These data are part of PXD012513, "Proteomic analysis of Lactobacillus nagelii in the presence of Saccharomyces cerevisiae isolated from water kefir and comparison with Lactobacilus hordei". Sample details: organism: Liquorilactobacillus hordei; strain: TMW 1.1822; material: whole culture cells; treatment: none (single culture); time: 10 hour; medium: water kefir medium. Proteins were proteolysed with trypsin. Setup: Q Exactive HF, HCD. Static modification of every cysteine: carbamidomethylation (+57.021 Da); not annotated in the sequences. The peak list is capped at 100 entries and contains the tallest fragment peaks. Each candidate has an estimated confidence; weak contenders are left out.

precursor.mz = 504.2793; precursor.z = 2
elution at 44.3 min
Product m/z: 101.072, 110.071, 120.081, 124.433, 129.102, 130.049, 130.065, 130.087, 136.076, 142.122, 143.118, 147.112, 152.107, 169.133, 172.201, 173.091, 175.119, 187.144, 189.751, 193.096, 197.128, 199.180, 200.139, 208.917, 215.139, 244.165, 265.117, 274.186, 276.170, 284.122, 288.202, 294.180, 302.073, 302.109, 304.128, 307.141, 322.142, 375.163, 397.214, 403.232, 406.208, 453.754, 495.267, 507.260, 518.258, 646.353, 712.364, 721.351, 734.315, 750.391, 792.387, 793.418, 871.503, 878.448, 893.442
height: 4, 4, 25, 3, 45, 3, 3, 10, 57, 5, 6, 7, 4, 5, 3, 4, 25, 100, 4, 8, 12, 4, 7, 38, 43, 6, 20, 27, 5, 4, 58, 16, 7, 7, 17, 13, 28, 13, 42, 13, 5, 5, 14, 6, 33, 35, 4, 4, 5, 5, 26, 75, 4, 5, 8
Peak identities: 175.119 -> y1; 274.186 -> y2; 403.232 -> y3; 518.258 -> y4; 646.353 -> y5; 793.418 -> y6; 397.214 -> y6^2; 453.754 -> y7^2; 215.139 -> b2; 197.128 -> b2-H2O; 187.144 -> a2; 495.267 -> prec-H2O^2; 276.170 -> int(FK); 120.081 -> F immonium
Assignment: TLFKDEVR
Confidence: very high, 99%
Alternative assignments: none in contention
Mods: none
Formula: C45H74N12O14
Matched intensity: 48%
Bonds covered: 7 of 7
Measured neutral mass: 1006.544 Da
Order taken from the database: none